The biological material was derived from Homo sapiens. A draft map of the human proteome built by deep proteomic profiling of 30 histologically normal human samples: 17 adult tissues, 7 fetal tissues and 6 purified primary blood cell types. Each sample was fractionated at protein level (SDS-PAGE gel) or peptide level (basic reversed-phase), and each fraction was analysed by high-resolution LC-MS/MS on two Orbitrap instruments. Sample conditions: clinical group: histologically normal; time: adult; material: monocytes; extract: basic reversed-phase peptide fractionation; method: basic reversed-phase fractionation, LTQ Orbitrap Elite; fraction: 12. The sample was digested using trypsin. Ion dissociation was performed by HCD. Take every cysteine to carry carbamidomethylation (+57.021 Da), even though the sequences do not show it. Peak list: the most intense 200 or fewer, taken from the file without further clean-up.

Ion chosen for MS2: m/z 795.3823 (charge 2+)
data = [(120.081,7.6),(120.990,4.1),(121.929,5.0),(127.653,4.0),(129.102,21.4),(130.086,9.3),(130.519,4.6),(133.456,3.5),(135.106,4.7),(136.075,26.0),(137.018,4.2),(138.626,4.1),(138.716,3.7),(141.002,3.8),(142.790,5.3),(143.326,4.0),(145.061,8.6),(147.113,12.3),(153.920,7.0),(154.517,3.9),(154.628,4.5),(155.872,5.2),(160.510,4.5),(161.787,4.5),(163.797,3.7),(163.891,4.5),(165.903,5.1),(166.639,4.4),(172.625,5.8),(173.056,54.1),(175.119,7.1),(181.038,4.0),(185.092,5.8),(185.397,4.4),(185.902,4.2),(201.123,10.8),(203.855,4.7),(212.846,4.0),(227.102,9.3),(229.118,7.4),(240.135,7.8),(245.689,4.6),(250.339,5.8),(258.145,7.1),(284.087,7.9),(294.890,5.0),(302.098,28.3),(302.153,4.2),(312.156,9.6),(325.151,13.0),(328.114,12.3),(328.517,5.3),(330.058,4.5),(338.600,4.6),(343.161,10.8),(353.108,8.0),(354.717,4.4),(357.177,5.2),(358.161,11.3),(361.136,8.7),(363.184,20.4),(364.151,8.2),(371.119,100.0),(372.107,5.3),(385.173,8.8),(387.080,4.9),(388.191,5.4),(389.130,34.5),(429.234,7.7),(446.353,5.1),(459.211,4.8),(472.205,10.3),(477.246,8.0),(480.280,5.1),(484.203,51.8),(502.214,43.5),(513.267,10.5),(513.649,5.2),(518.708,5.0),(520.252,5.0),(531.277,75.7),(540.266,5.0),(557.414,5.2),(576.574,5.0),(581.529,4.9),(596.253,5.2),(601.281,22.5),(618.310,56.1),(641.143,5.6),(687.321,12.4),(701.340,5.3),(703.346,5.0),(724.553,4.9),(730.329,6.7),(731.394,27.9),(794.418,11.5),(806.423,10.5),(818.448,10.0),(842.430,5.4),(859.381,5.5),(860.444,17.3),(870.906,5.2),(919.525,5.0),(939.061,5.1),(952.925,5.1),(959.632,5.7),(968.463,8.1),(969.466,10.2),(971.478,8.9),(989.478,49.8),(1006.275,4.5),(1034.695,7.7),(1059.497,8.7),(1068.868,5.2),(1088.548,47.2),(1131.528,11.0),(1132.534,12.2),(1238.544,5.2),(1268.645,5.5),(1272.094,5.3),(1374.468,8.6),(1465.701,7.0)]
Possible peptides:
- (carb)-EESLVEELSPASEK (99%)
Mods: carbamylation on the N-terminus | Molecular formula: C66H108N16O29 | Precursor error: +2.0 ppm | Bond coverage: 11 of 13 | Measured neutral mass: 1588.750 Da | Order not shown by the fragments: P10-A11, S12-E13
Fragment ions: 129.102 = y1-H2O+, 130.086 = y1-NH3+, 145.061 = a1+, 147.113 = y1+, 173.056 = b1+, 185.092 = int. SP, 201.123 = int. SL, 229.118 = int. VE, 258.145 = y2-H2O+, 284.087 = b2-H2O+, 302.098 = b2+, 343.161 = int. SPAS, 358.161 = int. VEE, 361.136 = a3+, 363.184 = y3+, 371.119 = b3-H2O+, 385.173 = int. PASE, 389.130 = b3+, 429.234 = int. ESLV, 459.211 = int. EELS, 484.203 = b4-H2O+, 502.214 = b4+, 513.267 = y5-H2O+, 531.277 = y5+, 601.281 = b5+, 618.310 = y6+, 730.329 = b6+, 731.394 = y7+, 842.430 = y8-H2O+, 860.444 = y8+, 989.478 = y9+, 1088.548 = y10+